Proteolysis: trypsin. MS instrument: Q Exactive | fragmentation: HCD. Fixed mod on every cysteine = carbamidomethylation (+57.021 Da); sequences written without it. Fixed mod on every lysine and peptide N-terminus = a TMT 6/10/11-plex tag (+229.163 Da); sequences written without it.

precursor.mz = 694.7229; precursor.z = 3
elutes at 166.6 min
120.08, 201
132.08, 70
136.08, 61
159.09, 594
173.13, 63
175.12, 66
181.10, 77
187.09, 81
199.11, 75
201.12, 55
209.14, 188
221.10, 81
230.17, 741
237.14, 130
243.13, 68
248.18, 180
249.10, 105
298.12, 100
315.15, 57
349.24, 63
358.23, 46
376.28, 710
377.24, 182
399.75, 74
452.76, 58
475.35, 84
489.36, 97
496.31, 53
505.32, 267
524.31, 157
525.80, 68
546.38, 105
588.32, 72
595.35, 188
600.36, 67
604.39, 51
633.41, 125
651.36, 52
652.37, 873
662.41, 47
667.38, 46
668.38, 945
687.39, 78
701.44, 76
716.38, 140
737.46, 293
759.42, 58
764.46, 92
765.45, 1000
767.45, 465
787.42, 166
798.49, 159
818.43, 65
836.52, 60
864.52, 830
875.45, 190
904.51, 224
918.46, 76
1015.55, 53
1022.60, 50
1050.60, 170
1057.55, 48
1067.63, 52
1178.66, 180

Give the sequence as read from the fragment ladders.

With m/z 694.7229 and charge 3+, the precursor has a neutral mass of 2081.147 Da.

y series, read from the C-terminus, starting from water plus a proton (19.018):
y1 376.28: +357.26 = K(+229.16)
y2 505.32: +129.04 = E
y3 668.38: +163.06 = Y
y4 767.45: +99.07 = V
y5 904.51: +137.06 = H
MH+ exceeds the last y ion by 1177.64, corresponding to a gap that this step does not resolve

The b ladder begins at 1.007 (a proton) and is read from the N-terminus:
b1 377.24: +376.23 = F with the terminal +229.16
b2 524.31: +147.07 = F
b3 595.35: +71.04 = A
b4 652.37: +57.02 = G
b5 765.45: +113.08 = L/I
b6 864.52: +99.07 = V
b7 1050.60: +186.08 = W
b8 1178.66: +128.06 = Q

Peptide matched to the spectrum: FFAGIVWQHVYEK, computed mass 2081.150 Da. The mass differences alone cannot distinguish L from I.

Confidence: high, 99%
Fragment assignments:
120.08,imm F
136.08,imm Y
159.09,imm W
209.14,int. HV-CO
230.17,tag ion
237.14,int. HV
315.15,int. WQ
349.24,a(1)
376.28,y(1)
377.24,b(1)
452.76,y(5)^2
496.31,a(2)
505.32,y(2)
524.31,b(2)
595.35,b(3)
652.37,b(4)
668.38,y(3)
737.46,a(5)
765.45,b(5)
767.45,y(4)
836.52,a(6)
864.52,b(6)
904.51,y(5)
1015.55,y(6)-NH3
1022.60,a(7)
1050.60,b(7)
1178.66,b(8)